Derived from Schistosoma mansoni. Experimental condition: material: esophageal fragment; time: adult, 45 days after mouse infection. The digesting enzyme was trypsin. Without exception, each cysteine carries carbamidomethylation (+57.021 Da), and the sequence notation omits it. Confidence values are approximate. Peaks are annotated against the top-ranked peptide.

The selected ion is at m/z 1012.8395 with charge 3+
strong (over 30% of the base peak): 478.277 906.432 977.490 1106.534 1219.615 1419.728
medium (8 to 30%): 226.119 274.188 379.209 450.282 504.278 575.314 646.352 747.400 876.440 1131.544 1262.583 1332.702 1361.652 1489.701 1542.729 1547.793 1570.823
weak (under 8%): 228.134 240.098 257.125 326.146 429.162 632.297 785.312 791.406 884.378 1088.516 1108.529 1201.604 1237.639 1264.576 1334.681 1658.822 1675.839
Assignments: int. PQ 226.119; int. VQ 228.134; int. QQ 257.125; y2 274.188; b4 379.209; int. PSED 429.162; a5 450.282; b5 478.277; y4 504.278; y5 575.314; y6 646.352; y7 747.400; b8 791.406; y8 876.440; b9 906.432; y9 977.490; y10-H2O 1088.516; y10 1106.534; b11 1131.544; y11-H2O 1201.604; y11 1219.615; b12 1262.583; y12 1332.702; b13 1361.652; y13 1419.728; b14 1489.701; y14 1547.793; y15-NH3 1658.822; y15 1675.839
Peptide: AAVHVPSEDPQMVQQSIIETETAATEVR
Confidence in the match: almost certain
Modifications: none
Monoisotopic mass: 3035.4870 Da
Mass error: +3.2 ppm
Intensity explained: 90%
Backbone bonds with an ion: 19 of 27
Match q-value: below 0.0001
Precursor neutral mass: 3035.497 Da
Order not fixed by the main ion series: A1-H4, P6-E8, P10-Q11, T25-E26, V27-R28